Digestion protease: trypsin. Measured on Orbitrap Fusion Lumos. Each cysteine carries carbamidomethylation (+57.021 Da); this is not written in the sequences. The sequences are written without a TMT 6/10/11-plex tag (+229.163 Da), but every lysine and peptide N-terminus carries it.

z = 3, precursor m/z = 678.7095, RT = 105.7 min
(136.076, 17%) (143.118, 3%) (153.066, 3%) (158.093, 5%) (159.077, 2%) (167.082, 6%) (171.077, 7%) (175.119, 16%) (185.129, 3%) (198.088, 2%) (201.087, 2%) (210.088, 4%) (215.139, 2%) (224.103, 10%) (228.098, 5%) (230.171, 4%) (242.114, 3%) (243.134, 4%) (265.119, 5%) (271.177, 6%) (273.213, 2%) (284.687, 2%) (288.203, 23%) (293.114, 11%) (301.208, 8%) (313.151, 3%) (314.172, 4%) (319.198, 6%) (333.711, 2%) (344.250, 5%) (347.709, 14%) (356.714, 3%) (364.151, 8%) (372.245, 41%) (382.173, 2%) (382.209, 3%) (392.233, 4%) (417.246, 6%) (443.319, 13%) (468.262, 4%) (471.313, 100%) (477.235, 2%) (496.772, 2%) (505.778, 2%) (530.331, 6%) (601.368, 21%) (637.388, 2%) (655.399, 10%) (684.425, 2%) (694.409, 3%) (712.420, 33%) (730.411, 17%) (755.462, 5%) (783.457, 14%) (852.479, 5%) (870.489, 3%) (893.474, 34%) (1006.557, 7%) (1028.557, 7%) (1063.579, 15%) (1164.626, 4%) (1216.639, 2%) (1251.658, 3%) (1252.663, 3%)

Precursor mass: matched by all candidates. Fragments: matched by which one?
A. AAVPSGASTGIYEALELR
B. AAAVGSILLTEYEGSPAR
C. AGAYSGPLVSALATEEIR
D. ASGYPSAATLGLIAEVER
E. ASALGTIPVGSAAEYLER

Result: A, AAVPSGASTGIYEALELR. Matched b and y ions by option: 19 for A, 3 for B, 4 for C, 2 for D and 3 for E.

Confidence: almost certain
Peaks accounted for:
136.076,imm(Y)
158.093,y1-NH3
159.077,int. AS
175.119,y1
185.129,int. AL
201.087,int. EA
215.139,int. LE-CO
224.103,int. PSG-H2O
230.171,whole tag
242.114,int. PSG
243.134,int. LE
265.119,int. YE-CO
271.177,y2-NH3
273.213,a1
288.203,y2
293.114,int. YE
301.208,b1
313.151,int. PSGA
314.172,int. EAL
344.250,a2
364.151,int. YEA
372.245,b2
417.246,y3
443.319,a3
471.313,b3
477.235,int. IYEA
530.331,y4
601.368,y5
637.388,b5-H2O
655.399,b5
684.425,a6
694.409,b6-H2O
712.420,b6
730.411,y6
755.462,a7
783.457,b7
852.479,b8-H2O
870.489,b8
893.474,y7
1006.557,y8
1028.557,b10
1063.579,y9
1164.626,y10
1251.658,y11
1252.663,y11 isotope